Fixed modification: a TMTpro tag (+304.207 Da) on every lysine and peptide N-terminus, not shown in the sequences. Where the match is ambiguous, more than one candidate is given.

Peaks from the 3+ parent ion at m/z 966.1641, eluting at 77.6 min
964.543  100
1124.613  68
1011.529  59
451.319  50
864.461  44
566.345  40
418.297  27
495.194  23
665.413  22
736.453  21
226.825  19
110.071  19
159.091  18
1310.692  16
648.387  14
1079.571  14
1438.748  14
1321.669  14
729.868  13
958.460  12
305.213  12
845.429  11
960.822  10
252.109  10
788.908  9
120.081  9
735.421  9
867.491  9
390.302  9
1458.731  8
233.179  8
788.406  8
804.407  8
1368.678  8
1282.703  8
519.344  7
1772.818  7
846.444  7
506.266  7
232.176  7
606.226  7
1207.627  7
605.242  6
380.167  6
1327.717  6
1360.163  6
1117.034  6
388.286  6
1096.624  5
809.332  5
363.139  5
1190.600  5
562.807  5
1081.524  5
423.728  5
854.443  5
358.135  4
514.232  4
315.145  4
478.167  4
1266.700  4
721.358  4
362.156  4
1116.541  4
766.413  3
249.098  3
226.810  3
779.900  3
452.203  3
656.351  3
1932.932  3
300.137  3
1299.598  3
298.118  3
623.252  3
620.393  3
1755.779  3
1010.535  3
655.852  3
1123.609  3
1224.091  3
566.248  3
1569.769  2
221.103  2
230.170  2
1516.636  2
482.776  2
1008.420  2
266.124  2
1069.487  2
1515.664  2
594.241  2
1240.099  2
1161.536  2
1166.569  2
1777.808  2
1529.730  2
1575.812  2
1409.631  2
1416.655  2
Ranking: {"ITESEFLWQHNQDPMAVDK": 0.99}
Mods: only the fixed ones
Mass error: -0.6 ppm
Annotated peaks: y1 451.319, y2 566.345, y3 665.413, y4 736.453, y5 867.491, y6 964.543, y6++ 482.776, y7 1079.571, y8 1207.627, y9 1321.669, y10 1458.731, y10++ 729.868, y15++ 1081.524, y18++ 1240.099, b1 418.297, b2 519.344, b3 648.387, b4 735.421, b5 864.461, b6 1011.529, b7 1124.613, b8 1310.692, b9 1438.748, b10 1575.812, b10++ 788.406, b11++ 845.429, b13 1932.932, b16++ 1116.541, y8-NH3 1190.600, y10-NH3++ 721.358, y11-NH3 1569.769, b5-H2O 846.444, b10-NH3++ 779.900, b13-NH3++ 958.460, a1 390.302, a3 620.393, a7 1096.624, a8 1282.703, internal HN 252.109, internal QH 266.124, internal PMA 300.137, internal WQ 315.145, internal NQD 358.135, internal QHN 380.167, internal WQH 452.203, internal HNQD 495.194, internal PMAVD 514.232, internal WQHN 566.248, immonium H 110.071, immonium F 120.081, immonium W 159.091, intact tag 305.213, b10++ isotope 788.908, b16++ isotope 1117.034

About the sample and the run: The protein sample was treated with trypsin for digestion. Measurements were performed with Orbitrap Fusion Lumos as the instrument.